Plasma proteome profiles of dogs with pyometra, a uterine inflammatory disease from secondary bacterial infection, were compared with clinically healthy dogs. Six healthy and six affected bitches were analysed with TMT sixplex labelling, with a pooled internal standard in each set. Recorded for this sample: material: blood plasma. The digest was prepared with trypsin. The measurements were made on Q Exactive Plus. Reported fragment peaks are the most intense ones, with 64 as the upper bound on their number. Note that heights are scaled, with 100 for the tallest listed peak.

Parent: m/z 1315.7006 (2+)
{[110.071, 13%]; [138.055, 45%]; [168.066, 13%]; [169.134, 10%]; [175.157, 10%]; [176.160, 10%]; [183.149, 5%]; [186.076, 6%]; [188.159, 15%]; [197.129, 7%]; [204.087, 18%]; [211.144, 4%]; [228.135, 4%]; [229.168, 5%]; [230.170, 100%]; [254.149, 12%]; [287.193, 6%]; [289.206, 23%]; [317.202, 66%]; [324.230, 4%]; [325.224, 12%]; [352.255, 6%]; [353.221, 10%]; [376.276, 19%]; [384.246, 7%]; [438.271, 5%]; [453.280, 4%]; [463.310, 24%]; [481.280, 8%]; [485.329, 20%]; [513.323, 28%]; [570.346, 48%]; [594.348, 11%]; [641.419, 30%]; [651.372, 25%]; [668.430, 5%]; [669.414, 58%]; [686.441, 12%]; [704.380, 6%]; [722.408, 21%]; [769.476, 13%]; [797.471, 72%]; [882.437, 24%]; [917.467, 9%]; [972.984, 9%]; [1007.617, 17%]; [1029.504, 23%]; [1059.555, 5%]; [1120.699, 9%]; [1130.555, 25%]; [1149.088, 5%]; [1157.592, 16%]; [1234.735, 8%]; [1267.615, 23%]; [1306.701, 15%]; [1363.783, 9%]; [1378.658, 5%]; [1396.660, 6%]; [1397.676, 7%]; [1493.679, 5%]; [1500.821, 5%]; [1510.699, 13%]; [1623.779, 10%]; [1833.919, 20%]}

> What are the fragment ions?
y1 +K[+229.1629] (376.276) | y2 +S (463.310) | y3 +M (594.348) | y4 +G (651.372) | y5 +A (722.408) | y6 +C[+57.0215] (882.437) | y7 +F (1029.504) | y8 +T (1130.555) | y9 +H (1267.615) | y10 +E (1396.660) | y11 +N (1510.699) | y12 +L (1623.779) | y14 +PI (1833.919) | y14^2+ (917.467) | y19^2+ (1157.592) | b1 +[+229.1629]-S (317.202) | b3 +PV (513.323) | b4 +G (570.346) | b5 +V (669.414) | b6 +Q (797.471) | b8 +PI (1007.617) | b9 +L (1120.699) | b10 +N (1234.735) | b11 +E (1363.783) | b12 +H (1500.821) | y10-H2O (1378.658) | y11-NH3 (1493.679) | y15-NH3^2+ (972.984) | y19-NH3^2+ (1149.088) | a1 (289.206) | a3 (485.329) | a5 (641.419) | a6 (769.476) | precursor-H2O^2+ (1306.701) | internal-PV-CO (169.134) | internal-PI-CO (183.149) | internal-PV (197.129) | internal-PI (211.144) | internal-VQ (228.135) | internal-PVG (254.149) | internal-PIL (324.230) | internal-PVGV (353.221) | internal-VQPI (438.271) | internal-PVGVQ (481.280) | immonium H (110.071) | intact tag (230.170)

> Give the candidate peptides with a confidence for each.
[+229.1629]-SPVGVQPILNEHTFC[+57.0215]AGMSK[+229.1629]
Match probability: 99%